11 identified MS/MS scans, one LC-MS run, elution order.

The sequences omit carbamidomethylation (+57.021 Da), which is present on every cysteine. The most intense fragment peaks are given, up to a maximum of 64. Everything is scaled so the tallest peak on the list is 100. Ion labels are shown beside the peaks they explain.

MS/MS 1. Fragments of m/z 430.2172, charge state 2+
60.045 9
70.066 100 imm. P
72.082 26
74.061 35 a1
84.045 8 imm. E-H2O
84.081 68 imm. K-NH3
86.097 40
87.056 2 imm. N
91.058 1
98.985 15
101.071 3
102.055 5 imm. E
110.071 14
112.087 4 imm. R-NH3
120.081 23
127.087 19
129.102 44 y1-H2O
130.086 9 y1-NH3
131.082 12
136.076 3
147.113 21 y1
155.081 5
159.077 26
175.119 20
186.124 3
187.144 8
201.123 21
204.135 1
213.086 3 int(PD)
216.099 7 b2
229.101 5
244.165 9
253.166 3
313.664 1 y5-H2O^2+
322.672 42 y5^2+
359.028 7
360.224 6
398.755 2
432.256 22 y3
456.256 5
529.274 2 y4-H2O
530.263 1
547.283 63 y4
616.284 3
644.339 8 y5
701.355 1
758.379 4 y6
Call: TNPDERK (0.99)

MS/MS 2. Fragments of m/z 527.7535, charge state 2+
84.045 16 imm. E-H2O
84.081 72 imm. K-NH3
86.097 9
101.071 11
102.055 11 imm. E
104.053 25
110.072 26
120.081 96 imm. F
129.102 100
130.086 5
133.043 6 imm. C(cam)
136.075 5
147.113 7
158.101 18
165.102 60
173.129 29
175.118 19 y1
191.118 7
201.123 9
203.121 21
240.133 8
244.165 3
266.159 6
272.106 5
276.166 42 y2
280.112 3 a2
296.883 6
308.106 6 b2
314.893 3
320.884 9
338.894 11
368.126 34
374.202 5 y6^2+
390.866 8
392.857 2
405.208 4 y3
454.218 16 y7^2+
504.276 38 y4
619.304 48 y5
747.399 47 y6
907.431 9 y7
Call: FCKDVETR (0.99)

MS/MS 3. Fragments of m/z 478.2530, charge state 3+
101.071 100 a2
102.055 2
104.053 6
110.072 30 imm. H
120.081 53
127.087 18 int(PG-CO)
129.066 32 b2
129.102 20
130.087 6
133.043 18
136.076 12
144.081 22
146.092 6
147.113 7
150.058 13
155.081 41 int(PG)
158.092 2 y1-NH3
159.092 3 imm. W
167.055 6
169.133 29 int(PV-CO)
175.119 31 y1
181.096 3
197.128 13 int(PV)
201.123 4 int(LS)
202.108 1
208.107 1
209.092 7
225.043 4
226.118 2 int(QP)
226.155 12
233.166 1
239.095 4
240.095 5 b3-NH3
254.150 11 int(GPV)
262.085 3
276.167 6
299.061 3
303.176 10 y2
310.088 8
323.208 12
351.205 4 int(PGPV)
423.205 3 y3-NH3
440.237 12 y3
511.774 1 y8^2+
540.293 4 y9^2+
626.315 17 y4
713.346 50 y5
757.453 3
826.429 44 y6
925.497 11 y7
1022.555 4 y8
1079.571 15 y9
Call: GAQPGPVLSWHQR (0.98)

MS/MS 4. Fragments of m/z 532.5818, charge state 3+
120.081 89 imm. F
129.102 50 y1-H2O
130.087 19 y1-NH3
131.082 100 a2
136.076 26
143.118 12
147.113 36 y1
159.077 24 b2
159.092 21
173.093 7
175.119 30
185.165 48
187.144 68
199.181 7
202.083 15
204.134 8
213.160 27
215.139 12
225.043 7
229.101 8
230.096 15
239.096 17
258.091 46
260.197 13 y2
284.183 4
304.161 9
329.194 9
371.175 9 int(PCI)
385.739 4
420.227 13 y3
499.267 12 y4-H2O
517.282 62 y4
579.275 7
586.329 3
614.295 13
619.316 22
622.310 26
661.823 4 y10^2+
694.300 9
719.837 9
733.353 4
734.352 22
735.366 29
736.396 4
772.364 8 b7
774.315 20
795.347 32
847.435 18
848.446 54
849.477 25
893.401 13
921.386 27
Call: SADNRIDCFPCIK (0.99)

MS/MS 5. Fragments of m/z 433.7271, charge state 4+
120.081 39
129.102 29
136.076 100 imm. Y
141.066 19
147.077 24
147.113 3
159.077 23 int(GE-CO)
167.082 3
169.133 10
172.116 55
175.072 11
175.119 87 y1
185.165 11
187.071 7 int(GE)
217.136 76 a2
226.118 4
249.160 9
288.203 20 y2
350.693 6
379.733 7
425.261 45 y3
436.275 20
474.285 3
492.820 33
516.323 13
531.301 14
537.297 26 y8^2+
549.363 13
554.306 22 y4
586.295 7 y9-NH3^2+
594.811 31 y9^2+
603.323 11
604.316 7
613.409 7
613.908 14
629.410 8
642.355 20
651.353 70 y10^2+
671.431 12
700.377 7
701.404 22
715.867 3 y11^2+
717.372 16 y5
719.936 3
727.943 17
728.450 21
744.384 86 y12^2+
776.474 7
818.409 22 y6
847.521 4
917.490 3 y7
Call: MIGEIDRVTYEHLR (0.99)

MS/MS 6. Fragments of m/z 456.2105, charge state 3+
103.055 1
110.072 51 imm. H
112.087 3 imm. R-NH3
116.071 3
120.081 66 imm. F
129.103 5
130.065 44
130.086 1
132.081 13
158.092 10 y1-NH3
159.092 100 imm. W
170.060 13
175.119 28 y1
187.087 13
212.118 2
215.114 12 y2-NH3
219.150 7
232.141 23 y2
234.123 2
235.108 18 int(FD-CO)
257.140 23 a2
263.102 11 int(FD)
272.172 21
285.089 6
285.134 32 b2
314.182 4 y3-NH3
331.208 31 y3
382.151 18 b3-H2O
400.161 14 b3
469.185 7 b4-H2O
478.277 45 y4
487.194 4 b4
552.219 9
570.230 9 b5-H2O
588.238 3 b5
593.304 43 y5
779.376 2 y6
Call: HFDSTWDFVGR (0.99)

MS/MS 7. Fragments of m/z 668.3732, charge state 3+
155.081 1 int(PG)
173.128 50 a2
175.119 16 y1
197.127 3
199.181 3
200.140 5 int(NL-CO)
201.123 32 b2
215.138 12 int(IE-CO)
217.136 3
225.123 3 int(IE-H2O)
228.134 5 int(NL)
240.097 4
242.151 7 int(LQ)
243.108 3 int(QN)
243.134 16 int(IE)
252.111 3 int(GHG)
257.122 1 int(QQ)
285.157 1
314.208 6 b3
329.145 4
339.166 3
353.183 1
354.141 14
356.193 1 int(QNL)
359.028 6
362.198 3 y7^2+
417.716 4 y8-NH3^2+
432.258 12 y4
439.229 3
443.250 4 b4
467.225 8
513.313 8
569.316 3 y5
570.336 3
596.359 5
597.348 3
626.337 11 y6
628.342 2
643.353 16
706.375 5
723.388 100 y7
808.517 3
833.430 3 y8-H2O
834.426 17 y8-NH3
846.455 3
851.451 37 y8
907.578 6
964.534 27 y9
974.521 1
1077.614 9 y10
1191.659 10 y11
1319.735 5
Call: SLIELQQNLIQPGHGLSR (0.99)

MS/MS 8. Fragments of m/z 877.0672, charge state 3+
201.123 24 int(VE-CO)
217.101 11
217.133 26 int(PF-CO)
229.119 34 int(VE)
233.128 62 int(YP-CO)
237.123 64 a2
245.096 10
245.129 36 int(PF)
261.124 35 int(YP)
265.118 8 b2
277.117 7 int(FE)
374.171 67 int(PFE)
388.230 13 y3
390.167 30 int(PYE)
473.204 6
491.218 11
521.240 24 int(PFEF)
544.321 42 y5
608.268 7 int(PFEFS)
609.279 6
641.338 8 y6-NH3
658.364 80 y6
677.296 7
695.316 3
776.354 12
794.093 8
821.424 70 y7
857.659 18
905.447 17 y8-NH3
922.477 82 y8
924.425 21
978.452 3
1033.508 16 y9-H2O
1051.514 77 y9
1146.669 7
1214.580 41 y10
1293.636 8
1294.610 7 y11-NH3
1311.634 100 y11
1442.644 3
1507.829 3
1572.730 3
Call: TYPFEFSSVEMPYETYNGVNVR (0.90)

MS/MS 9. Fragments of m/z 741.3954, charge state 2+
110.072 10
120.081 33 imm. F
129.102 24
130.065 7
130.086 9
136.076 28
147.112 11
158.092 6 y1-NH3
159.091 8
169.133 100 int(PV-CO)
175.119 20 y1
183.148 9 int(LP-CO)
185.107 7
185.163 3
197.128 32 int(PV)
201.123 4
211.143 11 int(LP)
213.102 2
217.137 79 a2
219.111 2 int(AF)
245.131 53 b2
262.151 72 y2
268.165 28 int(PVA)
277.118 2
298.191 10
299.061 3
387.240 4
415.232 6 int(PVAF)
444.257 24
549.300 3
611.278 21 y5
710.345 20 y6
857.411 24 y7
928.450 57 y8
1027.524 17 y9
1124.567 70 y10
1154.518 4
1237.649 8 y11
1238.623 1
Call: LMLPVAFVSFDSR (0.99)

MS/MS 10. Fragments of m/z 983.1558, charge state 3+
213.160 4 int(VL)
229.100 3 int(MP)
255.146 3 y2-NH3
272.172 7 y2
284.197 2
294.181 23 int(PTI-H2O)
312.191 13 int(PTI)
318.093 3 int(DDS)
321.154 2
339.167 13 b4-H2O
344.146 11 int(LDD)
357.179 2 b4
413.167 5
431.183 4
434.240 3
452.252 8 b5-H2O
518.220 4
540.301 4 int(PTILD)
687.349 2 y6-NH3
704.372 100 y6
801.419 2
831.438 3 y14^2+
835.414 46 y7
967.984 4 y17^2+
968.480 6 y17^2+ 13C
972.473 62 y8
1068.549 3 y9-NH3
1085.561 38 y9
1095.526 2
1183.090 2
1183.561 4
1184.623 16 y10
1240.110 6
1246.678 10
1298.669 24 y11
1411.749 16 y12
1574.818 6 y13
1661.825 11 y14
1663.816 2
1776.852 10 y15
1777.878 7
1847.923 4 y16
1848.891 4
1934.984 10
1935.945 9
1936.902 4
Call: SAPTILDDSLSADSYLNVLHMPSTFPR (0.99)

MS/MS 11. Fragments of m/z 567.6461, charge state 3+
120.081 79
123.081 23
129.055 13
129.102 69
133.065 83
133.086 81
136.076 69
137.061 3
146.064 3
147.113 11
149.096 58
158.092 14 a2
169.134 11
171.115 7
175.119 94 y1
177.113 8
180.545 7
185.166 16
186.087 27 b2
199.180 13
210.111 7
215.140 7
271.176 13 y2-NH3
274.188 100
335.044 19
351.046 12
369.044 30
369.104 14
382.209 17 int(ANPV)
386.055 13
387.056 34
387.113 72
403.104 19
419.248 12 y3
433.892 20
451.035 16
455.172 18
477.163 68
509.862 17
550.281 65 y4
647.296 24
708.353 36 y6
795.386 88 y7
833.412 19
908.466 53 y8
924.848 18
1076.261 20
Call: NANPVALLLSSAMMLR (0.90)

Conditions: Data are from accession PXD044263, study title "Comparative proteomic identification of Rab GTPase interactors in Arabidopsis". The sample was taken from Arabidopsis thaliana. Experimental condition: strain: Col-0; material: roots; treatment: naphthyl acetic acid; dose: 5 µM; time: 3 days after treatment (17 days growth); medium: 0.3x Murashige and Skoog, 1% sucrose, liquid; extract: anti-GFP co-immunoprecipitation of crosslinked microsomes. Proteins were proteolysed with trypsin. Recorded on Q Exactive.